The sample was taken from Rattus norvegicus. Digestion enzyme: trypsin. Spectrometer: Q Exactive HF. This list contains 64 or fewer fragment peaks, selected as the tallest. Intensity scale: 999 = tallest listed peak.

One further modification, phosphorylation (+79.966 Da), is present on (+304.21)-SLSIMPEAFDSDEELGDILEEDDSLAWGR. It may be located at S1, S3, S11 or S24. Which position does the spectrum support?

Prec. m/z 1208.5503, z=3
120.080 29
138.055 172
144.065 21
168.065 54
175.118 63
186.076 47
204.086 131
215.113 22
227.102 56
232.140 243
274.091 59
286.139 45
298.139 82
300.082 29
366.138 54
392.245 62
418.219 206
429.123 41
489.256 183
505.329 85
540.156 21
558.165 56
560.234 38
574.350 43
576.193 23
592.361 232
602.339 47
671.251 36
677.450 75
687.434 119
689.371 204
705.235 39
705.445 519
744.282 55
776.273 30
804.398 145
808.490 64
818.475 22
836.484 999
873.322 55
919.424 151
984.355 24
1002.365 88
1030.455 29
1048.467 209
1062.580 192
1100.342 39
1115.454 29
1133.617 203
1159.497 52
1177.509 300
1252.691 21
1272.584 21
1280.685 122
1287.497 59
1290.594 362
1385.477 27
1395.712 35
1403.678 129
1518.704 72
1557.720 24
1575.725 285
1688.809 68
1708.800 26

Looking at b3 at 592.361, b4 at 705.445 and b5 at 836.484, the match is with S11, not with S3. The ions b3 at 592.361, b4 at 705.445 and b5 at 836.484 fit S11 and not S1. Ion evidence (y10 at 1177.509, y11 at 1290.594 and y14 at 1575.725) fits S11, not S24. Site = S11; peptide = (+304.21)-SLSIMPEAFDS(+79.97)DEELGDILEEDDSLAWGR.

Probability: 0.99
Fragment matches:
mz,ion
175.118,y1
232.140,y2
418.219,y3
489.256,y4
602.339,y5
689.371,y6
804.398,y7
919.424,y8
1048.467,y9
1177.509,y10
1290.594,y11
1403.678,y12
1518.704,y13
1575.725,y14
1688.809,y15
392.245,b1
505.329,b2
592.361,b3
705.445,b4
836.484,b5
1062.580,b7
1133.617,b8
1280.685,b9
1395.712,b10
215.113,y2-17
1030.455,y9-18
1159.497,y10-18
1272.584,y11-18
1557.720,y14-18
574.350,b3-18
687.434,b4-18
818.475,b5-18
1708.800,b13-98
677.450,a4
808.490,a5
1252.691,a9
227.102,PE internal
286.139,LGD internal
298.139,PEA internal
560.234,PEAFD internal
120.080,immonium F